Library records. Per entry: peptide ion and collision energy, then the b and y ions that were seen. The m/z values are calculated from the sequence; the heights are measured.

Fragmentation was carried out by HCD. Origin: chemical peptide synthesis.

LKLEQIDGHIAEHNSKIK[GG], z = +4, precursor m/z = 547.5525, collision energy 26
242.186 | 21 (b2)
261.156 | 7 (y1)
352.208 | 2 (y5^2)
355.270 | 4 (b3)
374.240 | 3 (y2)
420.745 | 5 (b7^2)
430.902 | 4 (y10^3)
449.914 | 19 (b12^3)
488.251 | 2 (y12^3)
495.600 | 11 (b13^3)
502.335 | 3 (y3)
517.785 | 6 (b9^2)
520.778 | 6 (y8^2)
525.946 | 2 (y13^3)
562.625 | 10 (b15^3)
568.632 | 10 (y14^3)
574.327 | 2 (b10^2)
577.320 | 12 (y9^2)
589.367 | 9 (y4)
609.846 | 1 (b11^2)
611.646 | 12 (y15^3)
612.372 | 3 (b5)
643.018 | 1 (b17^3)
645.849 | 4 (y10^2)
649.341 | 100 (y16^3)
674.367 | 17 (b12^2)
692.039 | 38 (y17^3)
703.410 | 11 (y5)
731.873 | 21 (y12^2)
742.896 | 5 (b13^2)
788.416 | 15 (y13^2)
840.469 | 11 (y6)
843.434 | 5 (b15^2)
852.445 | 14 (y14^2)
897.504 | 1 (b8)
916.966 | 5 (y15^2)
1034.563 | 1 (b9)

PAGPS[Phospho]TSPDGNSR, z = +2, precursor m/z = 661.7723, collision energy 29
169.097 | 36 (b2)
226.119 | 48 (b3)
433.215 | 49 (y4)
549.217 | 25 (y10^2)
577.727 | 23 (y11^2)
645.295 | 100 (y6)
732.327 | 45 (y7)
833.375 | 42 (y8)
890.329 | 15 (b9)
1154.447 | 18 (y11)

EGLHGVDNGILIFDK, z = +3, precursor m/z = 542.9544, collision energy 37
147.113 | 36 (y1)
262.140 | 60 (y2)
409.208 | 100 (y3)
437.214 | 11 (b4)
494.236 | 14 (b5)
522.292 | 48 (y4)
593.304 | 14 (b6)
635.376 | 75 (y5)
708.331 | 11 (b7)
805.482 | 4 (y7)
822.374 | 4 (b8)
879.396 | 51 (b9)
992.480 | 8 (b10)

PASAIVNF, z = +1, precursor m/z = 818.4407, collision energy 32
166.086 | 2 (y1)
169.097 | 8 (b2)
256.129 | 27 (b3)
280.129 | 6 (y2)
327.166 | 100 (b4)
379.198 | 2 (y3)
440.250 | 60 (b5)
539.319 | 15 (b6)
653.362 | 3 (b7)

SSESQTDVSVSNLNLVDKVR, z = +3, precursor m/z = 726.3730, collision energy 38
175.071 | 31 (b2)
175.119 | 54 (y1)
274.187 | 7 (y2)
304.114 | 9 (b3)
391.146 | 6 (b4)
402.282 | 68 (y3)
517.309 | 37 (y4)
579.336 | 18 (y10^2)
616.378 | 39 (y5)
672.386 | 17 (y12^2)
721.920 | 5 (y13^2)
729.462 | 30 (y6)
843.505 | 65 (y7)
956.589 | 26 (y8)
1070.632 | 30 (y9)
1157.664 | 100 (y10)
1256.732 | 19 (y11)
1343.764 | 47 (y12)
1442.833 | 5 (y13)

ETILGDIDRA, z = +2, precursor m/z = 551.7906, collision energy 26
231.098 | 10 (b2)
246.156 | 2 (y2)
344.182 | 14 (b3)
361.183 | 4 (y3)
380.203 | 6 (y7^2)
436.745 | 5 (y8^2)
457.266 | 4 (b4)
474.267 | 10 (y4)
487.269 | 1 (y9^2)
589.294 | 12 (y5)
646.315 | 100 (y6)
759.400 | 47 (y7)
872.484 | 14 (y8)

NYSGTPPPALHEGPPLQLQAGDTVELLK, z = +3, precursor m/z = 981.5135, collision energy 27
147.113 | 1 (y1)
260.197 | 1 (y2)
278.114 | 21 (b2)
365.146 | 4 (b3)
373.281 | 1 (y3)
422.167 | 2 (b4)
502.324 | 1 (y4)
523.215 | 15 (b5)
702.440 | 2 (y6)
811.462 | 5 (y15^2)
874.488 | 6 (y8)
878.936 | 1 (b17^2)
945.525 | 6 (y9)
973.023 | 6 (y18^2)
1073.584 | 5 (y10)
1113.610 | 5 (y21^2)
1162.136 | 16 (y22^2)
1186.668 | 5 (y11)
1210.663 | 100 (y23^2)
1261.187 | 4 (y24^2)
1289.697 | 7 (y25^2)
1314.726 | 2 (y12)
1333.213 | 17 (y26^2)
1621.916 | 2 (y15)
1678.937 | 1 (y16)

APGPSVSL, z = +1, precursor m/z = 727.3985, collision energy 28
169.097 | 13 (b2)
219.134 | 3 (y2)
226.119 | 3 (b3)
318.202 | 4 (y3)
323.171 | 35 (b4)
410.203 | 20 (b5)
502.287 | 53 (y5)
509.272 | 94 (b6)
559.309 | 46 (y6)
596.304 | 31 (b7)
656.361 | 100 (y7)

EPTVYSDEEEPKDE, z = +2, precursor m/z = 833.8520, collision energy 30
148.060 | 1 (y1)
227.103 | 4 (b2)
263.087 | 3 (y2)
328.150 | 6 (b3)
427.219 | 6 (b4)
488.235 | 100 (y4)
590.282 | 3 (b5)
617.278 | 9 (y5)
620.746 | 2 (y10^2)
677.314 | 1 (b6)
746.320 | 6 (y6)
760.325 | 1 (b13^2)
769.331 | 5 (y13^2)
875.363 | 9 (y7)
990.390 | 12 (y8)
1050.426 | 2 (b9)
1077.422 | 44 (y9)
1179.469 | 2 (b10)
1240.485 | 59 (y10)
1339.554 | 7 (y11)
1440.601 | 5 (y12)

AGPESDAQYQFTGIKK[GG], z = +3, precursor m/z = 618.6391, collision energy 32
129.066 | 15 (b2)
226.119 | 10 (b3)
261.156 | 27 (y1)
355.161 | 18 (b4)
389.251 | 75 (y2)
502.335 | 21 (y3)
557.220 | 13 (b6)
559.356 | 75 (y4)
628.257 | 59 (b7)
660.404 | 94 (y5)
756.316 | 47 (b8)
807.472 | 100 (y6)
919.379 | 20 (b9)
935.531 | 17 (y7)
1047.438 | 8 (b10)
1098.594 | 19 (y8)

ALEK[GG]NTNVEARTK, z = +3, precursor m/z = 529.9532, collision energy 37
147.113 | 7 (y1)
185.128 | 30 (b2)
404.262 | 9 (y3)
475.299 | 50 (y4)
604.341 | 100 (y5)
637.844 | 7 (y10^2)
702.365 | 16 (y11^2)
703.410 | 48 (y6)
817.453 | 32 (y7)
918.500 | 18 (y8)
1032.543 | 32 (y9)

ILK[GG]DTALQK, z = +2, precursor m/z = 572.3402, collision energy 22
147.113 | 23 (y1)
227.175 | 39 (b2)
275.171 | 13 (y2)
388.255 | 7 (y3)
459.256 | 85 (y7^2)
469.313 | 32 (b3)
515.798 | 83 (y8^2)
560.340 | 18 (y5)
584.340 | 12 (b4)
675.367 | 63 (y6)
685.388 | 5 (b5)
756.425 | 7 (b6)
869.509 | 16 (b7)
917.505 | 100 (y7)
997.568 | 21 (b8)
1030.589 | 12 (y8)

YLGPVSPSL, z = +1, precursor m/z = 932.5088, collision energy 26
219.134 | 5 (y2)
277.155 | 5 (b2)
316.187 | 59 (y3)
334.176 | 4 (b3)
403.219 | 57 (y4)
431.229 | 2 (b4)
530.297 | 30 (b5)
599.340 | 89 (y6)
617.329 | 68 (b6)
656.361 | 100 (y7)
714.382 | 7 (b7)
769.445 | 5 (y8)
801.414 | 15 (b8)

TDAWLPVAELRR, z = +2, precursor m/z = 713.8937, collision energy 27
175.119 | 8 (y1)
217.082 | 2 (b2)
288.119 | 6 (b3)
420.756 | 12 (y7^2)
444.304 | 4 (y3)
474.198 | 10 (b4)
477.298 | 5 (y8^2)
570.338 | 3 (y9^2)
587.282 | 5 (b5)
605.856 | 100 (y10^2)
644.384 | 2 (y5)
663.370 | 1 (y11^2)
840.505 | 24 (y7)
953.589 | 3 (y8)
1252.668 | 4 (b11)